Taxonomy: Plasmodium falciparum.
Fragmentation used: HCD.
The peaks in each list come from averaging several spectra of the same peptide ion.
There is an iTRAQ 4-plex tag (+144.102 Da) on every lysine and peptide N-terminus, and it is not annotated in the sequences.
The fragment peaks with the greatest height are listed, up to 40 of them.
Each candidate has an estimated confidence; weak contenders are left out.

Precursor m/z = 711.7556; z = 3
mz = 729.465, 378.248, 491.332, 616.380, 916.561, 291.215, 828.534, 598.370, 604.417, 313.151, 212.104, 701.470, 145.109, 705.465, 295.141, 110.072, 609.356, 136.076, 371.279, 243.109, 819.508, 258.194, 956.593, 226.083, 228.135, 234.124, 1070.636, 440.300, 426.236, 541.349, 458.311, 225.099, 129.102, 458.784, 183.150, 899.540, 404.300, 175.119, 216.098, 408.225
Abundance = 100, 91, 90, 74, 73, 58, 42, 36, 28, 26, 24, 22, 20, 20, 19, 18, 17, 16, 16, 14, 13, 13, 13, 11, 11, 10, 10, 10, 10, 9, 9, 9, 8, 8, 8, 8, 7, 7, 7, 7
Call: LLSTGLVQNFPNTIISK
Confidence in the match: 0.99
Also possible: n/a
PTMs: only the fixed ones
Chemical formula: C92[13C]6H165N23[15N]2O27
Backbone bonds with an ion: 15 of 16
Source protein: Merozoite surface protein 1 (MSP1, Q8I0U8)
Species: Plasmodium falciparum
Order taken from the database: T4-G5
Peak identities: y1 = 291.215; y2 = 378.248; y3 = 491.332; y4 = 604.417; y5 = 705.465; y6 = 819.508; y7 = 916.561; y7++ = 458.784; b1 = 258.194; b2 = 371.279; b3 = 458.311; b5 = 616.380; b6 = 729.465; b7 = 828.534; b8 = 956.593; b9 = 1070.636; y7-NH3 = 899.540; b3-H2O = 440.300; b4-H2O = 541.349; b5-H2O = 598.370; a6 = 701.470; int PN = 212.104; int NT = 216.098; int VQ = 228.135; int QN = 243.109; int PNT-H2O = 295.141; int PNT = 313.151; int PNTI = 426.236; cleaved tag = 145.109